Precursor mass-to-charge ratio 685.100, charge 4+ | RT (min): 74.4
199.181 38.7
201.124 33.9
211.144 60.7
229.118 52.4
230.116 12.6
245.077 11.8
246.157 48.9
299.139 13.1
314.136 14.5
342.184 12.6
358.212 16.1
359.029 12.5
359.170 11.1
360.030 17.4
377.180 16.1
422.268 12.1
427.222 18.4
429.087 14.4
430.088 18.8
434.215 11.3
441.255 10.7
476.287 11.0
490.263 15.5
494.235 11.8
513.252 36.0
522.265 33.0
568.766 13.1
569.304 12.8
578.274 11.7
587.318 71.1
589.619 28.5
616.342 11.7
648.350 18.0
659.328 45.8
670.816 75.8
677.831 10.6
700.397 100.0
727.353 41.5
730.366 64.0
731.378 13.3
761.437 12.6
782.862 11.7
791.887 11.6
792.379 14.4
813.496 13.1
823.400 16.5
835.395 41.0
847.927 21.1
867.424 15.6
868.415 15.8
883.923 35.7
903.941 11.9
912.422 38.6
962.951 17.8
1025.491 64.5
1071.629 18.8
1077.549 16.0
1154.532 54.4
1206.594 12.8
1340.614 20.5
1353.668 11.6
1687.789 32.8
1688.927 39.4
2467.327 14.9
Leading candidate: PIFTQLLTGPSELWEGTHAHFEAR
How sure: 99%
PTMs: none; Formula: C126H185N33O36; Calculated monoisotopic mass: 2736.3660 Da; Share of listed intensity explained: 65%; Cleavages seen: 17 of 23; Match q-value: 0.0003; Protein match: Titin (sls, Q9I7U4); Protein positions: 2488-2511; Protein's organism: Drosophila melanogaster
Ion assignments:
m/z 246.157: y2
m/z 522.265: y4
m/z 659.328: y5
m/z 730.366: y6
m/z 867.424: y7
m/z 434.215: y7++
m/z 1025.491: y9
m/z 513.252: y9++
m/z 1154.532: y10
m/z 1340.614: y11
m/z 670.816: y11++
m/z 727.353: y12++
m/z 835.395: y14++
m/z 883.923: y15++
m/z 589.619: y15+++
m/z 912.422: y16++
m/z 962.951: y17++
m/z 211.144: b2
m/z 358.212: b3
m/z 587.318: b5
m/z 700.397: b6
m/z 813.496: b7
m/z 568.766: y10-H2O++
m/z 782.862: y13-H2O++
m/z 441.255: b4-H2O
m/z 569.304: b5-H2O
m/z 230.116: internal-TQ
m/z 314.136: internal-PSE
m/z 359.170: internal-FTQ-H2O
m/z 377.180: internal-FTQ
m/z 427.222: internal-PSEL
m/z 490.263: internal-IFTQ

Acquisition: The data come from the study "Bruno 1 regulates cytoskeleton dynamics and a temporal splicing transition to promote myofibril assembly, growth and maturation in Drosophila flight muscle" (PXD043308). Sample from Drosophila melanogaster. Experimental condition: material: flight muscle. enzyme=trypsin. Which instrument and fragmentation? Q Exactive HF and HCD.